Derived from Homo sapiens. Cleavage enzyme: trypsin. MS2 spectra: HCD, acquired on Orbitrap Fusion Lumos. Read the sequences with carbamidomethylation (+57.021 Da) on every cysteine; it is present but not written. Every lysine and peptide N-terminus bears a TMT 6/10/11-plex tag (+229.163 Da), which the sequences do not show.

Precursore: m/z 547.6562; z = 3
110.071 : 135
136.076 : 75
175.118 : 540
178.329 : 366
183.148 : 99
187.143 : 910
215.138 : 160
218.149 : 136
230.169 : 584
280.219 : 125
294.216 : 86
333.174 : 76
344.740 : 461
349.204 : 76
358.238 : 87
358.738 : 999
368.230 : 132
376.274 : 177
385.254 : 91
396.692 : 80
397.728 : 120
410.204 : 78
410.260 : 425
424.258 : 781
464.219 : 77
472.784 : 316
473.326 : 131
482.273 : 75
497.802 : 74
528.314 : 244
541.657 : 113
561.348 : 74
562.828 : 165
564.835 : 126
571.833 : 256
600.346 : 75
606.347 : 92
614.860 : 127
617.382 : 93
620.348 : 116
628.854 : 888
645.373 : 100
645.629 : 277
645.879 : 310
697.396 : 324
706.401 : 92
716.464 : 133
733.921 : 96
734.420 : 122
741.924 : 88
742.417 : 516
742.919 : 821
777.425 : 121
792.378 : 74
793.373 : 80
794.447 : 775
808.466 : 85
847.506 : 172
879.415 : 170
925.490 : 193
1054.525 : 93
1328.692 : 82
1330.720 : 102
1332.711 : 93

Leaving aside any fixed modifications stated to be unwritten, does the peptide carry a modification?
No, there is none to report.

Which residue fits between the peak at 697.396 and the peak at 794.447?
A residue mass of 97.053, that of proline (P), matches the observed gap of 97.051.

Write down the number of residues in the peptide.
The peptide has 10 residues.

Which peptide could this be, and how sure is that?
KEMPPTNPIR
Chance of being right: 99%
Not ruled out: none close

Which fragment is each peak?
- 175.12: y1
- 230.17: intact tag
- 294.22: b1++
- 349.20: y6++
- 358.74: b2++
- 368.23: y3-NH3
- 385.25: y3
- 397.73: y7++
- 410.20: int PPTN
- 424.26: b3++
- 472.78: b4++
- 482.27: y4-NH3
- 541.66: prec-H2O+++
- 562.83: b6-H2O++
- 571.83: b6++
- 600.35: y5
- 620.35: b7-NH3++
- 628.85: b7++
- 697.40: y6
- 716.46: b2
- 733.92: b9++
- 734.42: b9++ M+1
- 777.43: y7-NH3
- 794.45: y7
- 847.51: b3
- 925.49: y8
- 1054.53: y9

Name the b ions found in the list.
b1, b2, b3, b4, b6, b7 and b9.